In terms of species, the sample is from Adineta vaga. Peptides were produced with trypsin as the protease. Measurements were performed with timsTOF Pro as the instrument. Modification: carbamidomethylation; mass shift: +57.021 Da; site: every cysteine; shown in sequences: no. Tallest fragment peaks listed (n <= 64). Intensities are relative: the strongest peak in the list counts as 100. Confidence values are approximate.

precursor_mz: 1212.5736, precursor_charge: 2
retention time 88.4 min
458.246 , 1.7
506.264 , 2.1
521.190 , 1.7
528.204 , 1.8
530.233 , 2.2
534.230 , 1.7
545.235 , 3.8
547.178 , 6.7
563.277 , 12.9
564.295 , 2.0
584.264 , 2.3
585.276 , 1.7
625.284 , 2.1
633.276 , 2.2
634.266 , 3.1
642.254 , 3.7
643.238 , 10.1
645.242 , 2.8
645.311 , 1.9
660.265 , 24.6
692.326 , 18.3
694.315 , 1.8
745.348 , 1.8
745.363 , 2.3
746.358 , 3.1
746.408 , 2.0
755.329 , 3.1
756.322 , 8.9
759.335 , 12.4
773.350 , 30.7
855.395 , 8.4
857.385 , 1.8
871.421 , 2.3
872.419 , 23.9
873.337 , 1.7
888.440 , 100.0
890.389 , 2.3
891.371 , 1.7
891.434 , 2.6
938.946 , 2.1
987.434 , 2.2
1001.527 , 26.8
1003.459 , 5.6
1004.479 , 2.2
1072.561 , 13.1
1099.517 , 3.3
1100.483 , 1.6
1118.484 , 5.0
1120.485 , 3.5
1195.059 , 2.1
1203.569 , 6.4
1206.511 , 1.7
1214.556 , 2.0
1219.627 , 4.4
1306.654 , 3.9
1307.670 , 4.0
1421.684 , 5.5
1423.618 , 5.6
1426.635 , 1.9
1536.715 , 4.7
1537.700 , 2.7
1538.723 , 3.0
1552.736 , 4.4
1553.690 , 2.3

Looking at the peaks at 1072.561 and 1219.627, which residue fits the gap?
It works out to 147.066, which fits phenylalanine (F) (residue mass 147.068).

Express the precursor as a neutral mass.
2423.133 Da, calculated as (m/z − 1.00728) × 2.

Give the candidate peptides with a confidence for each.
IDGENMIVMDSFALPVEGTETR (99%)

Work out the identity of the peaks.
y5 at 563.277, y6 at 692.326, y8 at 888.440, y9 at 1001.527, y10 at 1072.561, y11 at 1219.627, y12 at 1306.654, y13 at 1421.684, y14 at 1552.736, b6 at 660.265, b7 at 773.350, b8 at 872.419, b9 at 1003.459, b10 at 1118.484, b13 at 1423.618, b14 at 1536.715, y8-NH3 at 871.421, b6-H2O at 642.254, b6-NH3 at 643.238, b7-NH3 at 756.322, b8-NH3 at 855.395, b10-H2O at 1100.483, prec-H2O^2+ at 1203.569, int. NMIV at 458.246

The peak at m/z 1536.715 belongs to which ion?
mz=1536.715; ion=b14; description=the first 14 residues (IDGENMIVMDSFAL), charge 1+

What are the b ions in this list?
b6, b7, b8, b9, b10, b13 and b14.

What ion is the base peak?
Ion: y8. m/z: 888.440. Corresponds to the last 8 residues (PVEGTETR), charge 1+.